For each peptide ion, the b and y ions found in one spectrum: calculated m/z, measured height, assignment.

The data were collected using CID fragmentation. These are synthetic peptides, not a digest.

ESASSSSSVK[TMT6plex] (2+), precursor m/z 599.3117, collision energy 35
288.119;20 = b3+
375.151;90 = b4+
376.276;1000 = y1+
412.240;30 = y6++
455.756;70 = y7++
462.183;40 = b5+
475.344;370 = y2+
491.274;240 = y8++
534.790;100 = y9++
549.215;40 = b6+
562.376;420 = y3+
636.247;30 = b7+
649.408;390 = y4+
723.279;50 = b8+
736.440;390 = y5+
822.348;130 = b9+
823.472;280 = y6+
910.504;120 = y7+

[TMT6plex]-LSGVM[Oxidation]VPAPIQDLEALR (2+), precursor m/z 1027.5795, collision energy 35
343.254;40 = b1+
359.240;40 = y3+
430.286;70 = b2+
487.308;130 = b3+
488.283;30 = y4+
527.798;10 = y9++
586.376;230 = b4+
601.367;230 = y5+
611.843;10 = y11++
661.377;20 = y12++
716.394;40 = y6+
733.412;220 = b5+
734.895;60 = y13++
784.429;20 = y14++
812.940;30 = y15++
832.480;310 = b6+
844.452;50 = y7+
856.456;50 = y16++
929.533;70 = b7+
957.536;30 = y8+
1000.570;300 = b8+
1054.589;160 = y9+
1125.626;50 = y10+
1210.707;30 = b10+
1222.679;1000 = y11+
1321.747;150 = y12+
1338.765;30 = b11+
1453.792;90 = b12+
1468.783;80 = y13+
1566.876;20 = b13+
1567.851;30 = y14+
1624.873;50 = y15+
1695.919;50 = b14+
1711.905;10 = y16+
1880.040;50 = b16+

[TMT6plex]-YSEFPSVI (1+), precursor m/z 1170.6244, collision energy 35
393.234;80 = b1+
415.255;10 = y4+
480.266;90 = b2+
562.324;10 = y5+
609.308;620 = b3+
756.377;1000 = b4+
853.429;70 = b5+
940.461;240 = b6+
1039.530;640 = b7+

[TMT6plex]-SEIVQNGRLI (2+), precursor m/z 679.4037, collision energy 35
245.186;30 = y2+
317.202;80 = b1+
400.243;10 = y7++
401.287;20 = y3+
446.245;320 = b2+
458.309;70 = y4+
521.306;30 = y9++
557.314;1000 = b8++
559.329;310 = b3+
572.352;100 = y5+
613.856;520 = b9++
658.397;420 = b4+
700.410;140 = y6+
786.456;270 = b5+
799.478;220 = y7+
900.499;120 = b6+
912.562;300 = y8+
957.520;70 = b7+
1041.605;140 = y9+

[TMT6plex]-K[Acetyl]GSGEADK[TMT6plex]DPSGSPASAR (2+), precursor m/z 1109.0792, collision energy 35
400.276;10 = b1+
501.278;20 = y5+
544.329;20 = b3+
588.310;20 = y6+
645.331;10 = y7+
651.354;10 = y11++
694.875;10 = b9++
730.393;50 = b5+
732.363;20 = y8+
744.386;20 = y13++
801.430;20 = b6+
808.908;10 = y14++
829.416;1000 = y9+
880.934;10 = y16++
909.445;20 = y17++
916.457;200 = b7+
944.443;20 = y10+
1273.715;20 = b8+
1301.701;160 = y11+
1388.742;810 = b9+
1487.765;20 = y13+
1716.880;20 = b13+
1817.883;20 = y17+

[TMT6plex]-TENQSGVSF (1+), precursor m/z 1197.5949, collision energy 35
460.260;100 = b2+
574.303;80 = b3+
702.362;210 = b4+
738.342;20 = y7+
789.394;230 = b5+
846.415;460 = b6+
867.384;10 = y8+
945.484;1000 = b7+
1032.516;400 = b8+

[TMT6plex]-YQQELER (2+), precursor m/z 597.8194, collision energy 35
175.119;130 = y1+
304.162;30 = y2+
393.234;260 = b1+
401.706;40 = y6++
417.246;560 = y3+
521.292;330 = b2+
546.288;100 = y4+
649.351;250 = b3+
674.347;110 = y5+
778.393;1000 = b4+
802.405;270 = y6+
891.477;430 = b5+
1020.520;860 = b6+

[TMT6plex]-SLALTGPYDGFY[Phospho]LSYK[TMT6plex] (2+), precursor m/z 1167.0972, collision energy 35
376.276;160 = y1+
430.286;90 = b2+
501.323;220 = b3+
539.339;70 = y2+
614.407;230 = b4+
626.371;100 = y3+
651.304;20 = y8++
715.455;230 = b5+
732.836;30 = y9++
739.455;90 = y4+
772.477;160 = b6+
781.362;30 = y10++
809.873;60 = y11++
860.397;80 = y12++
869.529;70 = b7+
916.939;60 = y13++
952.458;40 = y14++
982.485;100 = y5+
1009.000;50 = y15++
1032.593;240 = b8+
1129.553;340 = y6+
1147.620;890 = b9+
1186.575;1000 = y7+
1204.641;60 = b10+
1301.602;110 = y8+
1351.710;60 = b11+
1464.665;70 = y9+
1561.718;150 = y10+
1594.739;20 = b12+
1618.739;210 = y11+
1707.823;40 = b13+
1719.787;130 = y12+
1794.855;10 = b14+
1832.871;70 = y13+
1903.908;30 = y14+
1957.919;40 = b15+